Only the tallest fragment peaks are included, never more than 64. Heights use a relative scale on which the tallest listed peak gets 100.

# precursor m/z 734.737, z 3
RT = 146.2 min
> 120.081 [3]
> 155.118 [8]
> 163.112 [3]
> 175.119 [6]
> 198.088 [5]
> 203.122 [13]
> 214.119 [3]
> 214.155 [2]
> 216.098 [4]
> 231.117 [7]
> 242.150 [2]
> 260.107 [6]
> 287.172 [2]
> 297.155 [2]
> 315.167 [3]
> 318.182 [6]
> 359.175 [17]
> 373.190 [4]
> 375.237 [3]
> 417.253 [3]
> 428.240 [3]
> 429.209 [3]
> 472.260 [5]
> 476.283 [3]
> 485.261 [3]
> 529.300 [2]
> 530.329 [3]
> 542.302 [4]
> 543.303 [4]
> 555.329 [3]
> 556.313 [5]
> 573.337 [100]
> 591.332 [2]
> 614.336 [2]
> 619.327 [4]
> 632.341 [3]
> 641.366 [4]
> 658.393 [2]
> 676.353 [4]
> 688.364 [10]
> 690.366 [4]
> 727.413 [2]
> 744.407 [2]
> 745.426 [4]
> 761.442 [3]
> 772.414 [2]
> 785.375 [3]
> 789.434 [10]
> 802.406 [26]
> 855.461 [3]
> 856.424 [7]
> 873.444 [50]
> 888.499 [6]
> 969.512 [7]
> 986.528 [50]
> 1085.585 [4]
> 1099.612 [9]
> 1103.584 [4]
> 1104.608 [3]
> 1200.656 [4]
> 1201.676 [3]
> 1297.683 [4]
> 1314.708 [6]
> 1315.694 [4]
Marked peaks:
m/z 175.119: y1 +R
m/z 375.237: y3 +SL
m/z 476.283: y4 +T
m/z 573.337: y5 +P
m/z 287.172: y5^2+
m/z 688.364: y6 +D
m/z 802.406: y7 +N
m/z 873.444: y8 +A
m/z 986.528: y9 +L
m/z 1099.612: y10 +L
m/z 1200.656: y11 +T
m/z 1314.708: y12 +N
m/z 231.117: b2 +VM
m/z 359.175: b3 +Q
m/z 472.260: b4 +L
m/z 619.327: b5 +F
m/z 676.353: b6 +G
m/z 789.434: b7 +L
m/z 888.499: b8 +V
m/z 1103.584: b10 +NT
m/z 555.329: y5-H2O
m/z 556.313: y5-NH3
m/z 785.375: y7-NH3
m/z 856.424: y8-NH3
m/z 1297.683: y12-NH3
m/z 772.414: b7-NH3
m/z 1085.585: b10-H2O
m/z 203.122: a2
m/z 591.332: a5
m/z 761.442: a7
m/z 198.088: int. NT-H2O
m/z 214.119: int. VN
m/z 214.155: int. QL-CO
m/z 216.098: int. NT
m/z 242.150: int. QL
m/z 260.107: int. MQ
m/z 297.155: int. VNT-H2O
m/z 315.167: int. VNT
m/z 318.182: int. LFG
m/z 373.190: int. MQL
m/z 417.253: int. FGLV
m/z 120.081: immonium F
Ranked matches:
* VMQLFGLVNTLLANDPTSLR, confident, 99%
Matched intensity: 85% | Cleavages seen: 17 of 19 | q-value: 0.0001 | Source protein: Serine/threonine-protein kinase mTOR (MTOR, P42345) | Precursor neutral mass: 2201.189 Da

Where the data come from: The sample analysed here came from Homo sapiens. Sample details: strain: HEK293T; material: cells; genotype: 3x-FLAG-viperin overexpression; treatment: anti-FLAG pull-down; extract: anti-FLAG immunoprecipitation. Protein digestion was performed with trypsin. Fragment spectra were generated by HCD and measured on Orbitrap Fusion.